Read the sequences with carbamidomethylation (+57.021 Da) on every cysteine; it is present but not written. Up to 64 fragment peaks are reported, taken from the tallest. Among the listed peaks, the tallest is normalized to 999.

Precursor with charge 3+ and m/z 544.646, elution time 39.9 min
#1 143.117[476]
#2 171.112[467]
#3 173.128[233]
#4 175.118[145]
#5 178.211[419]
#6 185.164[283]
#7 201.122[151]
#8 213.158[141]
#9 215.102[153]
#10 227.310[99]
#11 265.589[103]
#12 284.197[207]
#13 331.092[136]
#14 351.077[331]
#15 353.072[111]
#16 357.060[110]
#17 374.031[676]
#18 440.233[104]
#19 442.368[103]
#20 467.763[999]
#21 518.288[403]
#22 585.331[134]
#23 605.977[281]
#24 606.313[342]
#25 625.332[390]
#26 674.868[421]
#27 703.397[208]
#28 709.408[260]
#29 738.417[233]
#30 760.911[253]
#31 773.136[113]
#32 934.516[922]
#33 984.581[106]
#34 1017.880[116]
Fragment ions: 175.118 [y1 +R] | 440.233 [y3 +QH] | 709.408 [y6 +GLV] | 934.516 [y8 +PQ] | 467.763 [y8^2] | 518.288 [y9^2 +T] | 625.332 [y11^2 +DV] | 674.868 [y12^2 +V] | 171.112 [b2 +AV] | 284.197 [b3 +L] | 143.117 [a2] | 173.128 [internal-VT-28] | 185.164 [internal-VL-28] | 201.122 [internal-VT] | 213.158 [internal-VL] | 215.102 [internal-VD]
Matches:
1. AVLVDVTPQGLVQHR [99%]
Modified residues: none
Matched intensity: 60%
Bond coverage: 8 of 14
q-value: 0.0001
Species: Mycolicibacterium smegmatis
Precursor neutral mass: 1630.916 Da
Residues whose order the peaks leave open: A1-V2, D5-V6, P8-Q9, G10-V12, Q13-H14

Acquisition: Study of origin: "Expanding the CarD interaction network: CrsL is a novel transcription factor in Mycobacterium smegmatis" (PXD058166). The sample comes from Mycolicibacterium smegmatis. The sample: material: cells; genotype: ApeB-FLAG; treatment: anhydrotetracycline induction; dose: 10 ng/mL anhydrotetracycline; time: stationary phase (24 h); medium: Middlebrook 7H9 with 0.2% glycerol and 0.05% Tween 80; extract: anti-FLAG immunoprecipitation eluate. Proteolytic enzyme: trypsin. The instrument was Orbitrap Fusion Lumos, and the fragmentation method was HCD.